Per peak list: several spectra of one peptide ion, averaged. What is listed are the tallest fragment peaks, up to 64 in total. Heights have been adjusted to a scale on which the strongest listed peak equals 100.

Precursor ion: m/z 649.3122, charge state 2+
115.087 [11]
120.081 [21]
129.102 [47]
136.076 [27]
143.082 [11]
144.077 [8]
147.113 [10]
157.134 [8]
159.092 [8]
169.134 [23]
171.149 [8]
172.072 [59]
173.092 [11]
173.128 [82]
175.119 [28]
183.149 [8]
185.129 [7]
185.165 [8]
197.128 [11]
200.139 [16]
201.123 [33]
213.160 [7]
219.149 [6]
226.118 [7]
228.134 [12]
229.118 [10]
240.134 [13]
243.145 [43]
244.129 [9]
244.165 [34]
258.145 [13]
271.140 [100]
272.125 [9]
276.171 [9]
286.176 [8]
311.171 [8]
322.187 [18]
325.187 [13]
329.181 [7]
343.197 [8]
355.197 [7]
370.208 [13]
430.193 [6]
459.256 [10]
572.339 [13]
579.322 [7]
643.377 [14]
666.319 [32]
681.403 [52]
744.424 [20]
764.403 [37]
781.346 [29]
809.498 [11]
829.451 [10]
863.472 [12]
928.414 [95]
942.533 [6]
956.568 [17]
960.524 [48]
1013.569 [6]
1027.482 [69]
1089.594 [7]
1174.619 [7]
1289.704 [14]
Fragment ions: 175.119: y1 +R; 322.187: y2 +F; 666.319: y5 +NTE; 781.346: y6 +D; 928.414: y7 +F; 1027.482: y8 +V; 172.072: b2 +(carb)-GA; 271.140: b3 +V; 370.208: b4 +V; 144.077: a2; 243.145: a3; 120.081: Imm-F
Proposed sequence: (carb)-GAVVFDNTEFR
Confidence: secure
Not ruled out: -
Calculated mass: 1296.6099 Da
Explained intensity: 39%
From protein: Putative acyl-CoA thioester hydrolase YbhC (ybhC, P46130)
Species: Escherichia coli

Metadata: This one is from Escherichia coli. Fragmentation | HCD.